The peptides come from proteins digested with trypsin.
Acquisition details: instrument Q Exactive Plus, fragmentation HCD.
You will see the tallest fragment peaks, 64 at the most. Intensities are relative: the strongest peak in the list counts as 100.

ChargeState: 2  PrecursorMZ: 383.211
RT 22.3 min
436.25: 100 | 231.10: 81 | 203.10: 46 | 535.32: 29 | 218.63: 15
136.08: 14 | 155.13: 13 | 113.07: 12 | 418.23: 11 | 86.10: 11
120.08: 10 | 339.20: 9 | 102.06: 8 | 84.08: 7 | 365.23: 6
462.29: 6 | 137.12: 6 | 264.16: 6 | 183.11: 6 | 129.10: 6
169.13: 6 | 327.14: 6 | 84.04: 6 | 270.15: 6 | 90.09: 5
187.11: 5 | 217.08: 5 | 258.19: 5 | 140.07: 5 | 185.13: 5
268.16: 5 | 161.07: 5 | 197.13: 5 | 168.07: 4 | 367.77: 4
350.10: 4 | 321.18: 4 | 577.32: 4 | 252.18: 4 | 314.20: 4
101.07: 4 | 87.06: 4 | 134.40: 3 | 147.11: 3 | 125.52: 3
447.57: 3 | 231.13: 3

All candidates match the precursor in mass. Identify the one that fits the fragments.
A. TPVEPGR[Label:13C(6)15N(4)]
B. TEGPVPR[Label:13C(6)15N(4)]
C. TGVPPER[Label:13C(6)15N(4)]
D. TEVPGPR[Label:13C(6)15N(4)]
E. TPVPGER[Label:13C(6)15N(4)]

D, that is, TEVPGPR[Label:13C(6)15N(4)].

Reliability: 90%
Fragment annotation: 185.13 -> y1+; 339.20 -> y3+; 436.25 -> y4+; 218.63 -> y4++; 535.32 -> y5+; 268.16 -> y5++; 231.10 -> b2+; 203.10 -> a2+; 169.13 -> int(VP-CO); 197.13 -> int(VP); 84.04 -> imm(E-H2O); 102.06 -> imm(E)